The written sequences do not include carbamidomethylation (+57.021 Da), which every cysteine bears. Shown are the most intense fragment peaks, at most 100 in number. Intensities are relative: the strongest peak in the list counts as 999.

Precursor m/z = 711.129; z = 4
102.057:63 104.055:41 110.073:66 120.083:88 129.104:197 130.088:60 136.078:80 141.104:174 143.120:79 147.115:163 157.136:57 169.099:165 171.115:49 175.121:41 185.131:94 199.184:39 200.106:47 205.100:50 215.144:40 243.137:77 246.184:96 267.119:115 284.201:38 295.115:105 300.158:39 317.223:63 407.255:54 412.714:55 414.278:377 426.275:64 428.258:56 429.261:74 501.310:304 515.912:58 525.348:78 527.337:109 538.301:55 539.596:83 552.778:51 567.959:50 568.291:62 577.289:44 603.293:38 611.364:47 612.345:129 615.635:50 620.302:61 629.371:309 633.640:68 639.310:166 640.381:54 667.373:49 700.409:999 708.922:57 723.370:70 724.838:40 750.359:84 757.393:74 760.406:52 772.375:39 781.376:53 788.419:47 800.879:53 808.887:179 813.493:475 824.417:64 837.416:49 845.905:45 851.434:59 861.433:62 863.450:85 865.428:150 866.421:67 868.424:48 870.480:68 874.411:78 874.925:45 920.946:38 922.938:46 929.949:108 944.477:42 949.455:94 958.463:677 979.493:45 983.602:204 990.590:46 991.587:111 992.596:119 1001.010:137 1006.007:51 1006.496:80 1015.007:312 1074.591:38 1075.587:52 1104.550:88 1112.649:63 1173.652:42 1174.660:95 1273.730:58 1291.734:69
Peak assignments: E immonium (102.057); H immonium (110.073); F immonium (120.083); y(1)-H2O (129.104); y(1)-NH3 (130.088); a(2) (141.104); int. GL-CO (143.120); y(1) (147.115); int. IA-CO (157.136); b(2) (169.099); int. GL (171.115); int. IA (185.131); int. AQ (200.106); int. FG (205.100); int. EL-CO (215.144); int. EL (243.137); int. GLI (284.201); int. LEG (300.158); y(3) (317.223); y(8)²⁺ (407.255); b(9)²⁺ (412.714); y(4) (414.278); int. LIAQ (426.275); y(5) (501.310); b(16)³⁺ (539.596); b(7)-H2O (568.291); b(17)³⁺ (577.289); y(6)-H2O (611.364); y(6)-NH3 (612.345); b(18)³⁺ (620.302); y(6) (629.371); b(19)³⁺ (639.310); y(7) (700.409); b(8) (723.370); b(16)²⁺ (808.887); y(8) (813.493); b(9) (824.417); b(26)³⁺ (861.433); b(17)²⁺ (865.428); b(18)-H2O²⁺ (920.946); b(18)²⁺ (929.949); b(19)-H2O²⁺ (949.455); b(19)²⁺ (958.463); y(10) (983.602); b(20)-H2O²⁺ (1006.007); b(20)-NH3²⁺ (1006.496); b(20)²⁺ (1015.007); y(11) (1112.649)
Interpretation: APFGGGVHTPELHSDNLEGLIAQSPGIK
Probability: 99%
Modifications: none
Elemental formula: C126H197N35O40
Calculated monoisotopic mass: 2840.4457 Da
Matched intensity: 68%
Backbone bonds with an ion: 15 of 27
Neutral mass: 2840.487 Da
Stretches of unproven order: A1-P2, F3-H8, P10-N16

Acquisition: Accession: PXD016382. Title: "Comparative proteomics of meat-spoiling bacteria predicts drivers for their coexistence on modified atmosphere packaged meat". Experimental condition: material: bacterial cells; medium: meat simulation medium; time: exponential growth phase. The enzyme used for digestion was trypsin. The spectra come from Q Exactive HF-X, and fragmentation was by HCD.